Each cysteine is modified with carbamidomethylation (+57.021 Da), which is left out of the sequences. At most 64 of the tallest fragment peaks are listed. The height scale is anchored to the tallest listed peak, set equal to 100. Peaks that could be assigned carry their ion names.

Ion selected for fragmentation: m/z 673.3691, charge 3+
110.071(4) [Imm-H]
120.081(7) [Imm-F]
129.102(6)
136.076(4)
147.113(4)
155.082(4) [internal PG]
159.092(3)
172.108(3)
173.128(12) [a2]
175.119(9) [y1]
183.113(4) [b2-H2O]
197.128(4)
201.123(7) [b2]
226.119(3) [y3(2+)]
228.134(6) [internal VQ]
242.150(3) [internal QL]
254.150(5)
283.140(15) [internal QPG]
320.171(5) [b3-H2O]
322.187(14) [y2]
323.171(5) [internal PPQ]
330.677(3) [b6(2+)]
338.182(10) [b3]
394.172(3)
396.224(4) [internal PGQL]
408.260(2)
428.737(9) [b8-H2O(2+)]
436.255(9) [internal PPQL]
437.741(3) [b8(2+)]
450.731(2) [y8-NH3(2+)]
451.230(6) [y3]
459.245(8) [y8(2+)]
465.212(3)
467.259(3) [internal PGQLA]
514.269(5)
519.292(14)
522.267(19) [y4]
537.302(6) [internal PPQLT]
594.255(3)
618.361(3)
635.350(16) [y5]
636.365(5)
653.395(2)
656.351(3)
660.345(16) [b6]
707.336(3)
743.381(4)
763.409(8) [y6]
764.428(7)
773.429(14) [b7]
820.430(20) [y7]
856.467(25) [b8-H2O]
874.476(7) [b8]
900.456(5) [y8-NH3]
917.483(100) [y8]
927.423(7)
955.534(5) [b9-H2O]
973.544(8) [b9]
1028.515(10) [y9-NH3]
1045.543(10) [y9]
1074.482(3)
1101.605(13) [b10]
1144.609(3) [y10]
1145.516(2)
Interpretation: SIHPPQLTVQPGQLAEFR, probability 99%
Modifications: none; Calculated monoisotopic mass: 2017.0745 Da; Backbone bonds with an ion: 14 of 17; Protein match: Basement membrane-specific heparan sulfate proteoglycan core protein (HSPG2, P98160); Position in protein: 1869-1886; Order taken from the database: S1-I2, P4-Q6

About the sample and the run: Taxon: Homo sapiens. Sample details: clinical group: histologically normal; time: adult; material: gallbladder; extract: basic reversed-phase peptide fractionation; method: basic reversed-phase fractionation, LTQ Orbitrap Elite; fraction: 18. For these spectra the fragmentation method was HCD.